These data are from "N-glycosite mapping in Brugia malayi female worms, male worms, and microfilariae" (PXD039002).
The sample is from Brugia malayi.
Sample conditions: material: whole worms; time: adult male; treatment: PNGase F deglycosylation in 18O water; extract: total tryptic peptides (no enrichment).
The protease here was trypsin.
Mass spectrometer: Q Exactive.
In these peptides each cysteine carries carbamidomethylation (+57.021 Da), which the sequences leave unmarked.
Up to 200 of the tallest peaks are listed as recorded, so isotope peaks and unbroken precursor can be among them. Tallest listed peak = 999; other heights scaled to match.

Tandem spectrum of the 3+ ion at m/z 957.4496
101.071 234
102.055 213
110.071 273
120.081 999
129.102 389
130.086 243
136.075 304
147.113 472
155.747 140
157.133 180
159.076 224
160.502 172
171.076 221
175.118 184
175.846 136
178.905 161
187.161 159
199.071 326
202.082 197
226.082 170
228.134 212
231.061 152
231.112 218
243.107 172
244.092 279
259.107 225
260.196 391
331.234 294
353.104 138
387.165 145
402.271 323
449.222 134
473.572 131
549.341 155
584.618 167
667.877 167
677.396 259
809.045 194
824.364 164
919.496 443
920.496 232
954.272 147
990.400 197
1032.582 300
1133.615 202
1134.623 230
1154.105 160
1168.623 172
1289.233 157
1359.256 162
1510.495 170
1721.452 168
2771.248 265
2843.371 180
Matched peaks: 101.07 Q immonium | 102.06 a1 | 120.08 F immonium | 129.10 y1-H2O | 130.09 y1-NH3 | 147.11 y1 | 202.08 int SN | 226.08 b2-H2O | 228.13 int NL | 231.06 int DD | 243.11 int NQ | 244.09 b2 | 260.20 y2 | 331.23 y3 | 402.27 y4 | 549.34 y5 | 677.40 y6 | 919.50 y8 | 920.50 y8 M+1 | 990.40 b9 | 1032.58 y9
Possible sequences:
1. ENTDSESNLIEFDDQTLNQQFAALK | 90%
PTMs: none
Formula: C122H188N32O48
Calculated monoisotopic mass: 2869.3254 Da
Matched intensity: 51%
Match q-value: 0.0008
Organism: Brugia malayi